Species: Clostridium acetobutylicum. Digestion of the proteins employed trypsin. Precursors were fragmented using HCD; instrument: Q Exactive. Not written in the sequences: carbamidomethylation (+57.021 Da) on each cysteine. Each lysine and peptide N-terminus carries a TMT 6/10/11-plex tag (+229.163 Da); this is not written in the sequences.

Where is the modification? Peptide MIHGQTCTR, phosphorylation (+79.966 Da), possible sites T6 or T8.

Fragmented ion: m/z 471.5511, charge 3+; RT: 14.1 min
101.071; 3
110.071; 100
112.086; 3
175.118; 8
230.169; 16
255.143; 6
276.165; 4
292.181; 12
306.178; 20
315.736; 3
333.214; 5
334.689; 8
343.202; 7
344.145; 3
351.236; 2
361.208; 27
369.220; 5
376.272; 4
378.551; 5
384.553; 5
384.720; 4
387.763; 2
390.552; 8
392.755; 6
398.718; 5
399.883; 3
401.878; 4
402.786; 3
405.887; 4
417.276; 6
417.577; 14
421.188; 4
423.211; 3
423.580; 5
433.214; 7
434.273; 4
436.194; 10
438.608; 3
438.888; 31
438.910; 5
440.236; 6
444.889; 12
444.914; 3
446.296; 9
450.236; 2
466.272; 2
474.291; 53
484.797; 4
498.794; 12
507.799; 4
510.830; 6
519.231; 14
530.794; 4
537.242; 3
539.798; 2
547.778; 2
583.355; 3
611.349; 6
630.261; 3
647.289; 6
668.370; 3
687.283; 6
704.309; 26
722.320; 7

The peptide is MIHGQT[Phospho]CTR, with the modification on T6. The ions y2 at 276.165 and y3 at 436.194 fit T6 and not T8.

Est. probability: 0.99
Explained peaks: y1 = 175.118, y2 = 276.165, y3 = 436.194, b1 = 361.208, b2 = 474.291, b3 = 611.349, b3^2 = 306.178, b4 = 668.370, b4^2 = 334.689, b5^2 = 398.718, y4-H3PO4 = 519.231, y5-H3PO4 = 647.289, y6-H3PO4 = 704.309, y7-H3PO4^2 = 421.188, b6-H3PO4^2 = 440.236, a1 = 333.214, a2 = 446.296, a3 = 583.355, prec-H3PO4^3 = 438.888, imm(Q) = 101.071, imm(H) = 110.071, imm(R-NH3) = 112.086, whole tag = 230.169